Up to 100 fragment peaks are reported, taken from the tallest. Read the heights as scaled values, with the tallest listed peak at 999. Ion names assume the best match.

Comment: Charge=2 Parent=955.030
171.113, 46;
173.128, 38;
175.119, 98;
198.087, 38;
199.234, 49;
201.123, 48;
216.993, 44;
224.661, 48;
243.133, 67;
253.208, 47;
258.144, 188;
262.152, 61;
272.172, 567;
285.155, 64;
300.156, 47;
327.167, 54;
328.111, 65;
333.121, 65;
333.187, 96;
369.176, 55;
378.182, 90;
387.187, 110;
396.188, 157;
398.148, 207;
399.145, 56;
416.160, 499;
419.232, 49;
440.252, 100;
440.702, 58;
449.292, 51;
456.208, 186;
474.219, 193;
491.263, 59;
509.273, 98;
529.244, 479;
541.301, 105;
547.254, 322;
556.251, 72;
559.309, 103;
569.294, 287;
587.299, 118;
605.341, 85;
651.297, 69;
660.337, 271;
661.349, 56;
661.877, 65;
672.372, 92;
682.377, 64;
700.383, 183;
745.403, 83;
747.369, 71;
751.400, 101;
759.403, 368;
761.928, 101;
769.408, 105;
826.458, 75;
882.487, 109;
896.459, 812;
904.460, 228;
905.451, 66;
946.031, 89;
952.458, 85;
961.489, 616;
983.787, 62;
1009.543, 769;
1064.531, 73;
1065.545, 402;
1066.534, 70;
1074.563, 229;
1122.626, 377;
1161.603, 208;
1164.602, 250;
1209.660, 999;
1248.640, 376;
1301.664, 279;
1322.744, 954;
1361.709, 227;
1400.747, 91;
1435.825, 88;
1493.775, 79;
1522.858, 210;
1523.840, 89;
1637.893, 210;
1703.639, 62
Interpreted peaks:
175.119	y1 +R
272.172	y2 +P
672.372	y6
759.403	y7 +S
896.459	y8 +H
1009.543	y9 +I
1122.626	y10 +I
1209.660	y11 +S
605.341	y11^2
1322.744	y12 +I
661.877	y12^2
1435.825	y13 +I
1522.858	y14 +S
761.928	y14^2
826.458	y15^2 +E
258.144	b3 +SGL
387.187	b4 +E
474.219	b5 +S
587.299	b6 +I
700.383	b7 +I
1637.893	b16
369.176	b4-18
456.208	b5-18
569.294	b6-18
682.377	b7-18
769.408	b8-18
882.487	b9-18
559.309	a6
171.113	GL internal
173.128	SI-28 internal
201.123	SI internal
243.133	LE internal
300.156	GLE internal
Interpretation: SGLESIISIIHSSLAEPR
ID confidence: 0.90
Elemental formula: C83H141N23O28 | Intensity explained: 52% | Cleavages seen: 12 of 17 | From protein: Fatty acid synthase (FASN, P49327) | Neutral mass: 1908.045 Da

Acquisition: Organism: Homo sapiens. The sample: run type: fraction series; strain: Hep3B; material: cells; health: hepatocellular carcinoma; method: Q Exactive, data-dependent LC-MS/MS; fraction: fraction 21. The spectra were recorded with HCD fragmentation.